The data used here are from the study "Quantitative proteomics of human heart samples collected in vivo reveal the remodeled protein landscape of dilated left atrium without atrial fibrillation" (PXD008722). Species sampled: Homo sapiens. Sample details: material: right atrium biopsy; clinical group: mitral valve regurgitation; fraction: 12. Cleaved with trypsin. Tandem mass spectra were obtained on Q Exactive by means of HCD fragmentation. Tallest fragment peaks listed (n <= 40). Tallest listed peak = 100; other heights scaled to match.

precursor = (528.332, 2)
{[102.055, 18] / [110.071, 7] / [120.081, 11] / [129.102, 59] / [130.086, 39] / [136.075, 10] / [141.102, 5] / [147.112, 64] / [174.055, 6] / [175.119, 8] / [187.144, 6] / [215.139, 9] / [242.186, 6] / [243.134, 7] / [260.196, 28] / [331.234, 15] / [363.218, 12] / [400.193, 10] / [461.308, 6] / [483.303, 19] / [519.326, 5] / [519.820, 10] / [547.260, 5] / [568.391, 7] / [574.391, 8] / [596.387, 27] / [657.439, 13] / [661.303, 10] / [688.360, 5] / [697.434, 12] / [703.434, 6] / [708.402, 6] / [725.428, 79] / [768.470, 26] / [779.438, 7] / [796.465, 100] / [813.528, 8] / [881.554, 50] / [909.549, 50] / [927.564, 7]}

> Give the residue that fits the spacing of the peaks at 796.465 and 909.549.
With a residue mass of 113.084, leucine or isoleucine (L/I) matches the gap of 113.084.

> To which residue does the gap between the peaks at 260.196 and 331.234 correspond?
They sit 71.038 apart, and that matches alanine (A) (residue mass 71.037).

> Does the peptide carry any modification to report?
No reportable modification.

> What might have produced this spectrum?
  RVLNLEALK | 0.99

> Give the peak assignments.
y1+: 147.112
y2+: 260.196
y3+: 331.234
b4+: 483.303
b5+: 596.387
b6+: 725.428
b6++: 363.218
b7+: 796.465
b8+: 909.549
y1-H2O+: 129.102
y1-NH3+: 130.086
y2-H2O+: 242.186
b6-NH3+: 708.402
b7-NH3+: 779.438
a5+: 568.391
a6+: 697.434
a7+: 768.470
a8+: 881.554
parent-H2O++: 519.326
parent-NH3++: 519.820
internal-LE-CO: 215.139
internal-LE: 243.134
imm. E: 102.055